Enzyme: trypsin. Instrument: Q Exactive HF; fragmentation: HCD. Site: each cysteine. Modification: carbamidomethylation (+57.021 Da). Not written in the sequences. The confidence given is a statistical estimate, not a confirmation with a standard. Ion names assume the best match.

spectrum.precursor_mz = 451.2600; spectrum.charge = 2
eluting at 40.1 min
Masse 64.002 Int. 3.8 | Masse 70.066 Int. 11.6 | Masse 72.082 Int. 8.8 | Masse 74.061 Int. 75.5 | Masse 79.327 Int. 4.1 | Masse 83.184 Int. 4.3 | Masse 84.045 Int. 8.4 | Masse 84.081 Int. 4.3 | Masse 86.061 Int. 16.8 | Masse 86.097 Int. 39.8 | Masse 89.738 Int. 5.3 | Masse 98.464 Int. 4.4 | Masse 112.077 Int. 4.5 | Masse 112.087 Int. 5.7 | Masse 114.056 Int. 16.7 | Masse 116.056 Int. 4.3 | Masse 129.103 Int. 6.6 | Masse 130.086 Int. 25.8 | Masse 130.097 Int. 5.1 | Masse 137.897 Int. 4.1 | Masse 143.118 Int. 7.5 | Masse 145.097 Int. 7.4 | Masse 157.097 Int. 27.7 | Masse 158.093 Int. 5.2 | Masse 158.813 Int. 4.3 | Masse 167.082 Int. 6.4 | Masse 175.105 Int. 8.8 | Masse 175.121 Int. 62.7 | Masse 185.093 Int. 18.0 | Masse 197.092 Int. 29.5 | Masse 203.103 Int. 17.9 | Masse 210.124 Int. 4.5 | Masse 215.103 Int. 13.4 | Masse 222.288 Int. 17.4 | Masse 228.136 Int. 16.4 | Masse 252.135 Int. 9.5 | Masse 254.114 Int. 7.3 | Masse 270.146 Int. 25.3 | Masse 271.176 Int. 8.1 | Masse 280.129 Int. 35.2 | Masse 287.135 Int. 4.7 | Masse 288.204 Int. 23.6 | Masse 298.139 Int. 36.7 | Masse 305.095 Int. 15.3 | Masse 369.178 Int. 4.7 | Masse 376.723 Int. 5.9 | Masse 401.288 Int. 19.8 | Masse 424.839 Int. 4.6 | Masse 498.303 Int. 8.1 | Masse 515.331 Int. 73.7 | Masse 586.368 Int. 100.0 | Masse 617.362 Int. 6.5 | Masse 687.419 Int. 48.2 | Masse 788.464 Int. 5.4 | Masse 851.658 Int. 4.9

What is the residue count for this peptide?
Residues: 8.

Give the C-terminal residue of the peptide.
The residue is arginine (R).

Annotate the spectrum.
175.121 is y1 +R; 288.204 is y2 +L; 401.288 is y3 +L; 515.331 is y4 +N; 586.368 is y5 +A; 687.419 is y6 +T; 788.464 is y7 +T; 114.056 is b1 +[Acetyl]-A; 215.103 is b2 +T; 158.093 is y1-NH3; 271.176 is y2-NH3; 498.303 is y4-NH3; 197.092 is b2-H2O; 298.139 is b3-H2O; 369.178 is b4-H2O; 86.061 is a1; 185.093 is int TT-H2O; 203.103 is int TT; 228.136 is int NL; 287.135 is int TAN; 74.061 is immonium T; 86.097 is immonium L/I; 112.087 is immonium R-NH3

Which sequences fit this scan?
[Acetyl]-ATTANLLR 99%

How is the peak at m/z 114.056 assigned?
The peak at m/z 114.056 is assigned to b1, which represents the first residue (A), charge 1+.

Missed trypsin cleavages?
Zero.

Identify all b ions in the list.
b1 and b2.

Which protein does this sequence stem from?
Uncharacterized protein (SMACR_09159, A0A8S9A0W4), residues 2 to 9.